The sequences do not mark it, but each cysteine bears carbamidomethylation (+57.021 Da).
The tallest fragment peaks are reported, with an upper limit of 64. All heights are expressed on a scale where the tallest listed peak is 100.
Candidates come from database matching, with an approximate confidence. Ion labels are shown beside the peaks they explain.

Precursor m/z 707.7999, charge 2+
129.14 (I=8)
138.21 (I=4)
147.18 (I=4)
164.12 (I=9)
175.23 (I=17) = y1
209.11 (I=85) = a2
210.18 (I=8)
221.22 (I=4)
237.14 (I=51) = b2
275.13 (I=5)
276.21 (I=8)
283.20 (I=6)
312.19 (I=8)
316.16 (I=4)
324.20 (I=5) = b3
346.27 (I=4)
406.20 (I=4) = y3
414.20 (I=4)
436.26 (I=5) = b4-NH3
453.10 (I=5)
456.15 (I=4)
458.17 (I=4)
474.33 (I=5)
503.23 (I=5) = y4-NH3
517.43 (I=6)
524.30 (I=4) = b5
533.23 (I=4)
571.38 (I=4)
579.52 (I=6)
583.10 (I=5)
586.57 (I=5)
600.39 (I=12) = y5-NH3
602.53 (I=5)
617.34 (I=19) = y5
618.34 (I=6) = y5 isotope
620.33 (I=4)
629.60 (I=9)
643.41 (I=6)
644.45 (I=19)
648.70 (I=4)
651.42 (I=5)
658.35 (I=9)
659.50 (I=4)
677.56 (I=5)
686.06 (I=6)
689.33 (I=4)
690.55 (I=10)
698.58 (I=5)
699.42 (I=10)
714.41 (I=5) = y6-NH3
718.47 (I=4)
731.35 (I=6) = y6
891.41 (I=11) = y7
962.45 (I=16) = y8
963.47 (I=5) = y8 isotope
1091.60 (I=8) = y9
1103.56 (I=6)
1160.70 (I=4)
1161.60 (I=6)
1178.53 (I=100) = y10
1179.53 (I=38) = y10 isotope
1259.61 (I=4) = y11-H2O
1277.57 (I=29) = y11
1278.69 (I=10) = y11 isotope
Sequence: HVSEACNPNACR
Estimated probability: 99%
Competing matches: none found
Mods: only the fixed ones | Chemical formula: C54H87N21O20S2 | Calculated mass: 1413.5878 Da | Mass error: -1.8 ppm | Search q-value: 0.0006 | Protein match: Filamin-C (FLNC, Q14315) | Position in protein: 467-478 | Organism: Homo sapiens | Cleavage: one end was not made by the enzyme

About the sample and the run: Taxonomy: Homo sapiens. Proteomic profiling of nine commonly used hepatocellular carcinoma cell lines, with each cell line's digest fractionated by high-pH reversed-phase chromatography into six fractions and analysed by data-dependent LC-MS/MS. The aim is a proteome overview of the cell lines and a spectral library for DIA quantification. The runs here are the six fractions of one replicate of the HCCLM3 cell line. Cells lysed in T-PER with sonication, FASP trypsin digestion, high-pH reversed-phase tip fractionation into six fractions; nanoLC C18 80-min gradient on Orbitrap Fusion Lumos, DDA with HCD and ion-trap MS2. Experimental condition: run type: fraction series; strain: HCCLM3; material: cultured cells; health: hepatocellular carcinoma; medium: DMEM with 10% fetal bovine serum; extract: whole-cell lysate tryptic peptides, high-pH reversed-phase fractionated; fraction: 1. Proteolytic enzyme: trypsin. Precursor fragmentation: HCD. Fragments were measured at unit resolution, so match them within 0.5 m/z.